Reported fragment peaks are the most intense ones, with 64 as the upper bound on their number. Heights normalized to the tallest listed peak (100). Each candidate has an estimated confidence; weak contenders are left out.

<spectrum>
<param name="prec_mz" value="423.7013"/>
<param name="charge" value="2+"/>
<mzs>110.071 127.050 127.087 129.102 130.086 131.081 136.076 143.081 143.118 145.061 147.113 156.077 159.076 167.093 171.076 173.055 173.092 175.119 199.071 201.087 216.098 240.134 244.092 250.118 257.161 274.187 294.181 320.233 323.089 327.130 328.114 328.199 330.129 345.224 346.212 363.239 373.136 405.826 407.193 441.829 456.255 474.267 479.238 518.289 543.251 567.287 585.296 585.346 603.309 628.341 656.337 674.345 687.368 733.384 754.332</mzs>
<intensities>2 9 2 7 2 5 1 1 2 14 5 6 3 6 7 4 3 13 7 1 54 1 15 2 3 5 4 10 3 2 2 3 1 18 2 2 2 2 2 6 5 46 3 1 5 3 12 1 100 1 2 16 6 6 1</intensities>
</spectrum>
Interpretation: [+57.0215]-DAEEAVR
Match confidence: 0.80
Lower-ranked matches: D[+57.0215]AEEAVR (confidence 0.10)
The fragments leave the site open.
Source protein: Propionyl-CoA carboxylase alpha chain, mitochondrial (PCCA, P05165)
Neutral mass: 845.388 Da
Fragment matches for the leading candidate: a_1 145.061; b_1 173.055; int AE-CO 173.092; y_1 175.119; int AE 201.087; a_2 216.098; b_2 244.092; y_2-NH3 257.161; y_2 274.187; y_3-NH3 328.199; int AEE 330.129; y_3 345.224; b_3 373.136; y_4-H2O 456.255; y_4 474.267; y_5-H2O 585.296; y_5 603.309; y_6-H2O 656.337; y_6 674.345

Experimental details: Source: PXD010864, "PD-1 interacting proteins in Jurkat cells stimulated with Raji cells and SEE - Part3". The origin of the sample is Homo sapiens. Sample conditions: strain: Jurkat T cells with Raji B cells; material: cell lysate; extract: Strep-Tactin affinity purification of PD-1 complexes. Protease: trypsin. What were the spectra measured on? Orbitrap Fusion Lumos. Multiply charged fragments may be listed at their singly charged m/z, since the data were charge-deconvoluted.